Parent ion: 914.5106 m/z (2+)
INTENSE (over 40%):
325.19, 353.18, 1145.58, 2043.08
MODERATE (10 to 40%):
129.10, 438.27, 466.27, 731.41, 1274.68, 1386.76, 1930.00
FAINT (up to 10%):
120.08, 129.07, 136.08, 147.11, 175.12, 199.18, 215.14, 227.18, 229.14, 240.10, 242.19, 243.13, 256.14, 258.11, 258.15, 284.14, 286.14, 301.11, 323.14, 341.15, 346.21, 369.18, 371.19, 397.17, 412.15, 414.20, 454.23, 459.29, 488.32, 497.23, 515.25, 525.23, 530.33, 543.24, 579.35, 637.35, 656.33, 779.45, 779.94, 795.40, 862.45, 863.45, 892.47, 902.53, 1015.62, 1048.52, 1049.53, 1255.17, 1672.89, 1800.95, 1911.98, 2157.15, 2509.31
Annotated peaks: 147.11 y1, 346.21 y3, 459.29 y4, 530.33 y5, 902.53 y9, 1015.62 y10, 258.11 b2, 129.10 y1-H2O, 258.15 y2-NH3, 240.10 b2-H2O, 341.15 b3-H2O, 454.23 b4-H2O, 795.40 b7-H2O
Peptide: EQTLNNLLSSVVALAQK - very likely, 90%
Formula: C79H138N22O27; Error: -1.9 ppm; Matched intensity: 13%; Bond coverage: 7 of 16; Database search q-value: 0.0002; Protein: Ubiquitin-like 1-activating enzyme E1A (Tb09.211.3610, Q38DE8); Residues: 941-957; Protein's organism: Trypanosoma brucei; Stretches of unproven order: E1-Q2, T3-L7, S9-V12, A15-Q16

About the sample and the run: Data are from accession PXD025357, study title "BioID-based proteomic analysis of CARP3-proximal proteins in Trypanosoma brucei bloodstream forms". In terms of species, the sample is from Trypanosoma brucei. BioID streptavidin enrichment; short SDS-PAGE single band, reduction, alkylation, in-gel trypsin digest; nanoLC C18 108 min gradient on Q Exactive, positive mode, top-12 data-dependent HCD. Sample conditions: material: cells; time: bloodstream form. Digestion was done with trypsin. Spectra from Q Exactive. Peaks come from MaxQuant's processed lists, in which most multiply charged fragments are given as 1+.